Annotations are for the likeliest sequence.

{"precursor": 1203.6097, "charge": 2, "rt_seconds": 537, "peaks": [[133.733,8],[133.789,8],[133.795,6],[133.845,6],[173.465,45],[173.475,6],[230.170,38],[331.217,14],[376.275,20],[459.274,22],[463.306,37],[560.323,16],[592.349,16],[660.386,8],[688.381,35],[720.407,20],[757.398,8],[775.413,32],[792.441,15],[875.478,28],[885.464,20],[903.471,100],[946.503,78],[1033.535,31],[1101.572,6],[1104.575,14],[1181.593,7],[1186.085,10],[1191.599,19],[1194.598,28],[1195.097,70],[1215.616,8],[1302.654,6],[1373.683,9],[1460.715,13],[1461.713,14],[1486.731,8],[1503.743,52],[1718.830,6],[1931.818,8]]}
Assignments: 376.275: y1 +K(tmt); 463.306: y2 +S; 592.349: y3 +E; 720.407: y4 +Q; 946.503: y6 +PE; 1033.535: y7 +S; 1104.575: y8 +A; 1191.599: y9 +S; 1503.743: y12 +PTN; 1718.830: y14 +SQ; 331.217: b1 +(tmt)-T; 459.274: b2 +Q; 560.323: b3 +T; 688.381: b4 +Q; 775.413: b5 +S; 903.471: b6 +Q; 1101.572: b8 +PT; 1215.616: b9 +N; 1302.654: b10 +S; 1373.683: b11 +A; 1460.715: b12 +S; 1486.731: y12-NH3; 757.398: b5-H2O; 885.464: b6-H2O; 660.386: a4; 875.478: a6; 1194.598: p-H2O^2; 1195.097: p-NH3^2; 230.170: whole tag; 1461.713: b12 isotope
Top candidate: (tmt)-TQTQSQPTNSASPEQESK(tmt)
Confidence: 99%
Modifications: a TMT 6/10/11-plex tag on the N-terminus and a TMT 6/10/11-plex tag on K18; Elemental formula: C93[13C]8H166N26[15N]2O39; Precursor error: -1.1 ppm; Bond coverage: 15 of 17; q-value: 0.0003; Source protein: Cytochrome oxidase c assembly-domain-containing protein (CTHT_0044980, G0S990); Position in protein: 250-267; Measured neutral mass: 2405.205 Da; Residues whose order the peaks leave open: P7-T8, P13-E14

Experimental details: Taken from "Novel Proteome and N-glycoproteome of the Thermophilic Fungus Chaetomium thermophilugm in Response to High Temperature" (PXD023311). In terms of species, the sample is from Thermochaetoides thermophila. Sample conditions: strain: CGMCC 3.17990; material: mycelium; medium: CCM medium; time: 3 days growth; temperature: 30, 50 and 55 °C mixed in one TMT set; fraction: 4. Digestion enzyme: trypsin. Instrument used: Q Exactive Plus. Fragmentation used: HCD.